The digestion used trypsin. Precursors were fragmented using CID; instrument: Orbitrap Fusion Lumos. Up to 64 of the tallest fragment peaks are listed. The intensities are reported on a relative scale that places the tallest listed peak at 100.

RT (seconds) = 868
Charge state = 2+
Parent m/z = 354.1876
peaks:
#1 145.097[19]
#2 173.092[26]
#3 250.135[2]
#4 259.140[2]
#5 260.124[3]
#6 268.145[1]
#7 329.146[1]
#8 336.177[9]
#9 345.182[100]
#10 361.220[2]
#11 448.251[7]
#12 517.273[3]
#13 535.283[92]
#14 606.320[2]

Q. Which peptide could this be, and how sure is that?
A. TASSSVR 0.95

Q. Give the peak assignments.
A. 361.22 y3; 448.25 y4; 535.28 y5; 268.15 y5++; 606.32 y6; 173.09 b2; 260.12 b3; 517.27 y5-H2O; 259.14 y5-H2O++; 329.15 b4-H2O; 145.10 a2; 345.18 prec-H2O++

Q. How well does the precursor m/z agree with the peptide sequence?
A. Theory gives m/z 354.1878; the error is then -0.5 ppm.

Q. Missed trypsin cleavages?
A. Missed sites: 0.

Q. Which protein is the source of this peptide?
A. ADP,ATP carrier protein (NTT1, B8C9I0, Thalassiosira pseudonana), residues 37 to 43 (other genes whose proteins hold it: 1).